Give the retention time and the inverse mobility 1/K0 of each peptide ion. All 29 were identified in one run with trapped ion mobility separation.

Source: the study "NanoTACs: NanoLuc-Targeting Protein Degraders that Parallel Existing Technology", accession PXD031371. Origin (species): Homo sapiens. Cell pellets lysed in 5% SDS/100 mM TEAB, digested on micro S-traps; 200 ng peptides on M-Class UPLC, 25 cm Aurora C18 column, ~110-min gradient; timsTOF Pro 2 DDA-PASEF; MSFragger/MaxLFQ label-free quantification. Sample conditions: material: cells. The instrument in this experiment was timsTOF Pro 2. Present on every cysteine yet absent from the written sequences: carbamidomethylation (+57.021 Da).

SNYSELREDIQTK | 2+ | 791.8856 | 51.3 min | 1.036
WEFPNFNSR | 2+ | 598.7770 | 87.8 min | 0.874
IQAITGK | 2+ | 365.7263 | 37.2 min | 0.716
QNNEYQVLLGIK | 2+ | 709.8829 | 85.0 min | 1.007
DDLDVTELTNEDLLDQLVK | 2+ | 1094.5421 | 110.8 min | 1.214
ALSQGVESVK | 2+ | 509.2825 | 39.5 min | 0.822
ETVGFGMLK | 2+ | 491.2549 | 72.4 min | 0.821
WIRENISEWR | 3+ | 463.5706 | 67.0 min | 0.763
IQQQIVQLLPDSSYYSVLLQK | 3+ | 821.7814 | 107.6 min | 1.062
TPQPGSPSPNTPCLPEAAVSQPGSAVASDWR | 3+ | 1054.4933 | 89.6 min | 1.051
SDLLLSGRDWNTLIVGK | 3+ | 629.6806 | 96.4 min | 0.836
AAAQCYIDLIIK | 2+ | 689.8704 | 94.3 min | 0.968
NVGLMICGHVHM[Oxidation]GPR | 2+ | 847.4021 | 87.5 min | 1.090
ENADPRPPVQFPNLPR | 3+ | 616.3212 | 78.1 min | 0.862
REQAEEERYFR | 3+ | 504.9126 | 36.9 min | 0.792
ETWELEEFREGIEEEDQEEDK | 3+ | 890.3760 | 92.2 min | 0.938
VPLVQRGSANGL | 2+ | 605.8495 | 83.9 min | 0.895
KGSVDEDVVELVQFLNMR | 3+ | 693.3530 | 110.2 min | 0.932
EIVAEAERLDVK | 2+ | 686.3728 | 59.5 min | 0.969
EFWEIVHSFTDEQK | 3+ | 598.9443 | 97.0 min | 0.843
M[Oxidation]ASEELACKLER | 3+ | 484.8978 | 35.9 min | 0.779
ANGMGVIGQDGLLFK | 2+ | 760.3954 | 92.7 min | 1.064
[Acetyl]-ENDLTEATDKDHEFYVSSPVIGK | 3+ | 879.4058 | 82.5 min | 1.002
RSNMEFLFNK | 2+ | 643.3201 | 64.7 min | 0.909
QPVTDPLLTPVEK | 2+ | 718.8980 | 77.6 min | 0.951
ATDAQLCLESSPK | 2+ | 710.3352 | 51.4 min | 0.982
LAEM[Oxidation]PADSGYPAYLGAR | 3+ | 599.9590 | 88.4 min | 0.808
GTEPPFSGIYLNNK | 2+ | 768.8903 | 79.7 min | 1.004
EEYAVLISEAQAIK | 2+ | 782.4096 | 91.9 min | 1.009